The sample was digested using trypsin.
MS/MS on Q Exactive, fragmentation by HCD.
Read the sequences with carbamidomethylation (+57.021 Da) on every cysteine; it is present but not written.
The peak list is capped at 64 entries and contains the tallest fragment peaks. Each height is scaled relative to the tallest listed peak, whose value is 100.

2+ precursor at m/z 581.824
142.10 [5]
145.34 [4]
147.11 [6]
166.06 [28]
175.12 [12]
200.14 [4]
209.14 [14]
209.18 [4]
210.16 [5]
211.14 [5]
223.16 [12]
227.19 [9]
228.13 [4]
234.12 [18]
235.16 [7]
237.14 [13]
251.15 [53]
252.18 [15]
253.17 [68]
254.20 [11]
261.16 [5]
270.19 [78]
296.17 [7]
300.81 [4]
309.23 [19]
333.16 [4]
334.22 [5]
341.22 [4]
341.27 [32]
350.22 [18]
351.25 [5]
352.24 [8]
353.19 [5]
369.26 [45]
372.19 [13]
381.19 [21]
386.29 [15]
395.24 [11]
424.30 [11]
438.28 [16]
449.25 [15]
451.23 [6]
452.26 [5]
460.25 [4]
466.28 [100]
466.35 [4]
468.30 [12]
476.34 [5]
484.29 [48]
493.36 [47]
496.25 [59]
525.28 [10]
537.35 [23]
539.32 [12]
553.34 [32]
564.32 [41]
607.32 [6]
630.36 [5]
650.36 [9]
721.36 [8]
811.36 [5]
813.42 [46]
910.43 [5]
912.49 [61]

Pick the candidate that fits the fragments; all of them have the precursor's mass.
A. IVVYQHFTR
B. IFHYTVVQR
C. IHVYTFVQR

The answer is IHVYTFVQR, option C.

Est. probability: 99%
Fragment matches:
175.12 → y1
223.16 → a2
251.15 → b2
350.22 → b3
525.28 → y8(2+)
650.36 → y5
813.42 → y6
912.49 → y7